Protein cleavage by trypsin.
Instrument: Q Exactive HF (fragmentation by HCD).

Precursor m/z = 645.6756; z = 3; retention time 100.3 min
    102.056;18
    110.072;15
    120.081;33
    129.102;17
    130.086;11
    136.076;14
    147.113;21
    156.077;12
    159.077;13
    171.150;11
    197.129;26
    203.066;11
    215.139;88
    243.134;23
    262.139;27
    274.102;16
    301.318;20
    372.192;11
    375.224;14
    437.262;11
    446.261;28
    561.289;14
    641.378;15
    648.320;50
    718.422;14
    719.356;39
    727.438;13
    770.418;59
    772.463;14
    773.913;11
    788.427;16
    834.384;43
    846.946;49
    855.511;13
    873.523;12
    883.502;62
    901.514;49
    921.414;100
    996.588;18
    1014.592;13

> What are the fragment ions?
ion	m/z
y(1)	147.113
y(2)	262.139
y(3)	375.224
y(4)	446.261
y(5)	561.289
y(6)	648.320
y(7)	719.356
y(8)	834.384
y(9)	921.414
y(15)^2	846.946
b(2)	243.134
b(6)	788.427
b(7)	901.514
b(8)	1014.592
y(1)-H2O	129.102
y(1)-NH3	130.086
b(3)-H2O	372.192
b(5)-H2O	641.378
b(6)-H2O	770.418
b(7)-H2O	883.502
b(8)-H2O	996.588
a(1)	102.056
a(2)	215.139
a(7)	873.523
AS internal	159.077
SN[Deamidated] internal	203.066
SN[Deamidated]A internal	274.102
imm. F	120.081

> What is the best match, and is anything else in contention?
1. EIFLRELISN[Deamidated]ASDALDK: confident

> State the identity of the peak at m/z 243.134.
m/z 243.134, ion b(2), the first 2 residues (EI), charge 1+.

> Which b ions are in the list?
b2, b6, b7 and b8.

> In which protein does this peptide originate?
Heat shock protein HSP 90-beta (Hsp90ab1, P11499), residues 37 to 53 (other genes whose proteins hold it: 1).

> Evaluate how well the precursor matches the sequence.
The m/z should be 645.6738 in theory, so the error is +2.7 ppm.